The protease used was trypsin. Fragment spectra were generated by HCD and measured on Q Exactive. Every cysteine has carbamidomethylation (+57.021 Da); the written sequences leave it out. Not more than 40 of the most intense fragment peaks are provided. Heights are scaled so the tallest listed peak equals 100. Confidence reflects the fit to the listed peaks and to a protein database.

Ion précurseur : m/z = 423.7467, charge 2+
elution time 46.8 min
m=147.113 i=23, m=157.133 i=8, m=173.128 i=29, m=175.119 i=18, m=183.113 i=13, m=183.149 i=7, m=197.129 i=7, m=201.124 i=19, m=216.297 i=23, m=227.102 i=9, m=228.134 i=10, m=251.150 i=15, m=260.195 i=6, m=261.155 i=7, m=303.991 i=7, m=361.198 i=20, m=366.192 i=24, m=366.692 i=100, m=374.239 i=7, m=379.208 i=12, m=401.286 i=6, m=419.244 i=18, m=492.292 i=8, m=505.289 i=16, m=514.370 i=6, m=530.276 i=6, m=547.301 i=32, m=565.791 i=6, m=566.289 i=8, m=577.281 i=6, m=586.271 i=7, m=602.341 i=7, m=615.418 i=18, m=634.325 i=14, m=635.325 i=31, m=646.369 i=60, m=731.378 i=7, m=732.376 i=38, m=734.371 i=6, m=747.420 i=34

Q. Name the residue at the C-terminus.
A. R, that is, arginine.

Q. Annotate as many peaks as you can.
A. 173.13 = a2; 175.12 = y1; 183.11 = b2-H2O; 201.12 = b2; 419.24 = y3; 530.28 = y4-NH3; 547.30 = y4; 646.37 = y5; 747.42 = y6

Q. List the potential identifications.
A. VTVQLMR
P(correct): 99%
Close rivals: n/a

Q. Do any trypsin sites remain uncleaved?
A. Missed sites: 0.

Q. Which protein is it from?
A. Protein HP-20 homolog (Q2KIT0), residues 127 to 133.

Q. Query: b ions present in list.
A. b2.